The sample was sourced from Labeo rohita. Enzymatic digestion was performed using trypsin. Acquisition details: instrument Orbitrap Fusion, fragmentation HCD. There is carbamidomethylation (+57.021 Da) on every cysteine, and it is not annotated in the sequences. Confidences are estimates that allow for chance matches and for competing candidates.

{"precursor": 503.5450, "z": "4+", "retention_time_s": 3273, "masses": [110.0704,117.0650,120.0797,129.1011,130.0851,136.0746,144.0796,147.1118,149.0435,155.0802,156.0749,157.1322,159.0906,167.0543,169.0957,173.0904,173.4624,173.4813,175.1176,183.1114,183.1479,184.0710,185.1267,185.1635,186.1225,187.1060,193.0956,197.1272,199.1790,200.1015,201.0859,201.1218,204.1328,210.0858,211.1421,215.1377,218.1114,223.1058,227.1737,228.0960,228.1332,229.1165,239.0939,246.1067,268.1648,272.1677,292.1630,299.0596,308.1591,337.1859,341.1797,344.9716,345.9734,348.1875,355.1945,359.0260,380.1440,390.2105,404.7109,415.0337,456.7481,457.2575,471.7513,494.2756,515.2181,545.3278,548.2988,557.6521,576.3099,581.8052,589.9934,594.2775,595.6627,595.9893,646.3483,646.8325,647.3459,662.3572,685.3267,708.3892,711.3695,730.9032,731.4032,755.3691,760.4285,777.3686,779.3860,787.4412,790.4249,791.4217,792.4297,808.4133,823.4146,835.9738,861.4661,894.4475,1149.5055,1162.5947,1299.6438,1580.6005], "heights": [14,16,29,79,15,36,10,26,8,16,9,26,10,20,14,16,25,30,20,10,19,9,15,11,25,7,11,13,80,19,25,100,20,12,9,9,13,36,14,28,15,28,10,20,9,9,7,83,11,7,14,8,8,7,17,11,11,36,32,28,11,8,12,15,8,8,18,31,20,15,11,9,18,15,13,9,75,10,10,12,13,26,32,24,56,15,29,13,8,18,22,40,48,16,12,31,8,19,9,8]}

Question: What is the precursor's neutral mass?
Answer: That works out to 2010.151 Da: (m/z − 1.00728) × 4.

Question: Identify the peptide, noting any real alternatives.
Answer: LINPLGIKPEKPYTVNSK
Chance of being right: 0.99

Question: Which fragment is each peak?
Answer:
- 129.1011: y1-H2O
- 130.0851: y1-NH3
- 136.0746: Imm-Y
- 147.1118: y1
- 199.1790: a2
- 227.1737: b2
- 268.1648: internal PLG
- 337.1859: internal KPE-H2O
- 348.1875: y3
- 355.1945: internal KPE
- 404.7109: y7++
- 548.2988: y5
- 557.6521: y15+++
- 581.8052: y10++
- 595.6627: y16+++
- 711.3695: y6
- 730.9032: y13++
- 731.4032: y13++ isotope
- 787.4412: y14++
- 808.4133: y7
- 835.9738: y15++
- 1162.5947: y10

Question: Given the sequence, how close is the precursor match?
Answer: Expected m/z 503.5451; deviation -0.2 ppm.

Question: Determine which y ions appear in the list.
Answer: y1, y3, y5, y6, y7, y10, y13, y14, y15 and y16.

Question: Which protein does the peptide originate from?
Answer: Integrin alpha-1 (ROHU_024312, A0A498MJY7), residues 1221 to 1238.